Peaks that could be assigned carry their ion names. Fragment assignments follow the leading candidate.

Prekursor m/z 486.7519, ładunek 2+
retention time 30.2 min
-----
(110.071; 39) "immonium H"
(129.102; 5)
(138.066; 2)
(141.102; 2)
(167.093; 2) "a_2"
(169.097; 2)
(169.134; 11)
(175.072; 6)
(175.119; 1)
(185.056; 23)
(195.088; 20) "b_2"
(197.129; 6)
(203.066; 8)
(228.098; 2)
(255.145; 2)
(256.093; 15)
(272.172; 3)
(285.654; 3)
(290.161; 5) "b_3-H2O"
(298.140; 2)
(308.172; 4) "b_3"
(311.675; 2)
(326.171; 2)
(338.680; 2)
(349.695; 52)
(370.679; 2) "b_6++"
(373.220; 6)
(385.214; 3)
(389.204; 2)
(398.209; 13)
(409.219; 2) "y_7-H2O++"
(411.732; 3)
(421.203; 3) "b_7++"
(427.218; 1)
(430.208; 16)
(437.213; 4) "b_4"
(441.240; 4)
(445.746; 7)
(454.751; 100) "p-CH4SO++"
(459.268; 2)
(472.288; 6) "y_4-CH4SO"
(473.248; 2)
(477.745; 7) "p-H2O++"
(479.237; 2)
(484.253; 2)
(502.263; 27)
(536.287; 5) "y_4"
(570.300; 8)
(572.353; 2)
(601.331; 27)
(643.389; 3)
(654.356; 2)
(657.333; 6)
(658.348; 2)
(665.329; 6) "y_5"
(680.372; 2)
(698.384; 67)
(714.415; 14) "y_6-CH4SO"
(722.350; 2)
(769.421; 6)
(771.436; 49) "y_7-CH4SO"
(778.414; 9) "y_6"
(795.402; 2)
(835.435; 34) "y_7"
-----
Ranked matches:
  HGLEM[+15.9949]RTI 99%
PTMs: oxidation on M5
Elemental formula: C40H69N13O13S
Precursor error: +3.5 ppm
Share of listed intensity explained: 46%
Backbone bonds with an ion: 6 of 7
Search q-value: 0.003
From protein: E3 ubiquitin-protein ligase Jade-2 (JADE2, Q9NQC1)
Protein's organism: Homo sapiens
Residues the ladder does not order: M5-R6
Probable co-eluting peptide: DSAPVETPR, charge 2, m/z 486.24; its peaks: y_1 175.119, b_2 203.066, y_2 272.172, y_3 373.220, y_4 502.263, y_5 601.331, y_6 698.384, y_7 769.421

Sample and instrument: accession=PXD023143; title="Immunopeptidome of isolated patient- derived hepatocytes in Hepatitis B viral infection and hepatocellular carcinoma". The sample originates from Homo sapiens. Sample details: extract: HLA-I bound peptides (immunoprecipitation). The peptides were measured without protease digestion. Fragmentation by HCD; spectra measured on Orbitrap Fusion Lumos.